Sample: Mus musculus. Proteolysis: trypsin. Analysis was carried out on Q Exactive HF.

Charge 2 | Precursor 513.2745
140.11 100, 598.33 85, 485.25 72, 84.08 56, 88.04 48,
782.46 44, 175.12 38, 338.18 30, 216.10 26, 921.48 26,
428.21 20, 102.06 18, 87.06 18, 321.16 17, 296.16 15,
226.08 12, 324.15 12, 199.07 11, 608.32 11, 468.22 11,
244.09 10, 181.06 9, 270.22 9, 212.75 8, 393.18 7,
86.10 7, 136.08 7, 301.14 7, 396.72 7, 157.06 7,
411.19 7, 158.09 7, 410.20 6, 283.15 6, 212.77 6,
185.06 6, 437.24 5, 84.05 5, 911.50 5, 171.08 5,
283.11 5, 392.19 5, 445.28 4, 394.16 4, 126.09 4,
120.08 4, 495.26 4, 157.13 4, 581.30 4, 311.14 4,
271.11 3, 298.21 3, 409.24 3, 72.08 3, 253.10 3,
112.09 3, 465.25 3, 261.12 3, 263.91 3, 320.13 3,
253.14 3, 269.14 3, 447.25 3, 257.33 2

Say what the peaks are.
y1 +R = 175.12; y2 +Y = 338.18; y3 +F = 485.25; y4 +L = 598.33; y5 +K(prop) = 782.46; y6 +E = 911.50; b2 +NE = 244.09; b3 +K(prop) = 428.21; y1-NH3 = 158.09; y2-NH3 = 321.16; y3-NH3 = 468.22; y4-NH3 = 581.30; y6-H2O^2 = 447.25; b2-H2O = 226.08; b3-H2O = 410.20; b3-NH3 = 411.19; a1 = 87.06; a2 = 216.10; K(prop)L-CO internal = 270.22; FY-CO internal = 283.15; K(prop)L internal = 298.21; FY internal = 311.14; K(prop)LF internal = 445.28; immonium E-H2O = 84.05; immonium L/I = 86.10; immonium E = 102.06; immonium R-NH3 = 112.09; immonium F = 120.08; immonium Y = 136.08

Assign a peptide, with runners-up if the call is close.
NEK(prop)LFYR
Est. probability: 90%

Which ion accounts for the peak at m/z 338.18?
The ion y2 gives the peak at m/z 338.18; it corresponds to the last 2 residues (YR), charge 1+.